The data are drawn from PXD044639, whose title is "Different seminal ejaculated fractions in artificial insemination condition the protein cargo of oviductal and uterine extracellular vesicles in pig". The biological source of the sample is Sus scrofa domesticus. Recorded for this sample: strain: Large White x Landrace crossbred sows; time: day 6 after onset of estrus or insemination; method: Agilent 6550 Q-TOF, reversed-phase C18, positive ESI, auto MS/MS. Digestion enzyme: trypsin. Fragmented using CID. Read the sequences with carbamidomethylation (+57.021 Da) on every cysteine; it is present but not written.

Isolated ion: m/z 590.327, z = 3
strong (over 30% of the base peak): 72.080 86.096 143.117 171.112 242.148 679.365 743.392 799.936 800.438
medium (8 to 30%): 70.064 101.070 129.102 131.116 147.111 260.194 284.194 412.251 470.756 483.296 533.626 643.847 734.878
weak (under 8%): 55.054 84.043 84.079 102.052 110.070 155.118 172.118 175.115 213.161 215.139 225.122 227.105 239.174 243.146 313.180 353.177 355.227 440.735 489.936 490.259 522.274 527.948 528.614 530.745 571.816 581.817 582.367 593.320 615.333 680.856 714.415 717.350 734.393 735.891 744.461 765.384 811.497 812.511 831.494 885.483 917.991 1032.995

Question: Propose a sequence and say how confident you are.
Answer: AVLQAGSSRPWQEVLK (confidence 99%)

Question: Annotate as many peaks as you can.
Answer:
| m/z | ion |
|---|---|
| 70.06 | P immonium |
| 72.08 | V immonium |
| 84.04 | E-H2O immonium |
| 84.08 | K-NH3 immonium |
| 86.10 | L/I immonium |
| 101.07 | Q immonium |
| 129.10 | y1-H2O |
| 143.12 | a2 |
| 147.11 | y1 |
| 171.11 | b2 |
| 213.16 | int VL |
| 242.15 | int LQ |
| 260.19 | y2 |
| 284.19 | b3 |
| 412.25 | b4 |
| 483.30 | b5 |
| 533.63 | y14^3 |
| 571.82 | y9^2 |
| 615.33 | y10^2 |
| 643.85 | y11^2 |
| 679.37 | y12^2 |
| 734.39 | y13-H2O^2 |
| 734.88 | y13-NH3^2 |
| 743.39 | y13^2 |
| 799.94 | y14^2 |
| 800.44 | y14^2 isotope |